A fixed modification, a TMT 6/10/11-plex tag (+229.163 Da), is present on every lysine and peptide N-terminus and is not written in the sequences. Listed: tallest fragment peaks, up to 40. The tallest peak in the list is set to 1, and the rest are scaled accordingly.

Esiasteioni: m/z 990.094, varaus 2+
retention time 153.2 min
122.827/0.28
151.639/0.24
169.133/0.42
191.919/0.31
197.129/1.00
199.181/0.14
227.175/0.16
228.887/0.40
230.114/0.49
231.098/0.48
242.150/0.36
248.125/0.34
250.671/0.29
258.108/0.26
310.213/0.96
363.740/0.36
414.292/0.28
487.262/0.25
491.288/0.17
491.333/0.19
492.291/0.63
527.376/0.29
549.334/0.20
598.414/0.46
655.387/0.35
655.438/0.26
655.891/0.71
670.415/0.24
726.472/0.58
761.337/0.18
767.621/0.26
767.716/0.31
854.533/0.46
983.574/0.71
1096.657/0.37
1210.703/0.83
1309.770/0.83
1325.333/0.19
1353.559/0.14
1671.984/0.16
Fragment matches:
248.13,y2 +QT
670.42,y6
414.29,b2 +AI
527.38,b3 +L
598.41,b4 +A
655.44,b5 +G
726.47,b6 +A
854.53,b7 +Q
983.57,b8 +E
1096.66,b9 +L
1210.70,b10 +N
1309.77,b11 +V
230.11,y2-H2O
231.10,y2-NH3
169.13,internal VP-CO
197.13,internal VP
199.18,internal IL-CO
227.18,internal IL
242.15,internal IQ
258.11,internal QE
310.21,internal PVI
Candidate peptides:
1. AILAGAQELNVPVIIQT	0.99
Calculated mass: 1978.1666 Da | Intensity explained: 64% | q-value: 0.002 | Precursor neutral mass: 1978.173 Da

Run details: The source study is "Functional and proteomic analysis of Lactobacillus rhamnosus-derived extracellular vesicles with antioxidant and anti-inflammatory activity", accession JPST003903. The sample comes from Lacticaseibacillus rhamnosus. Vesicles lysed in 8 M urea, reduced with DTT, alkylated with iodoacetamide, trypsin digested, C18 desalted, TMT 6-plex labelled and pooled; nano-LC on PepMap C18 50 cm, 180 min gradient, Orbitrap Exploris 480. Recorded for this sample: strain: BS-Pro-8 (KCTC 15876BP); material: bacterial vesicles (extracellular vesicles and cell-derived vesicles, pooled); method: TMT 6-plex, nano-LC C18, Orbitrap Exploris 480; tmt channels: extracellular vesicles and cell-derived vesicles. Digest: trypsin. Note that fragmentation was by HCD.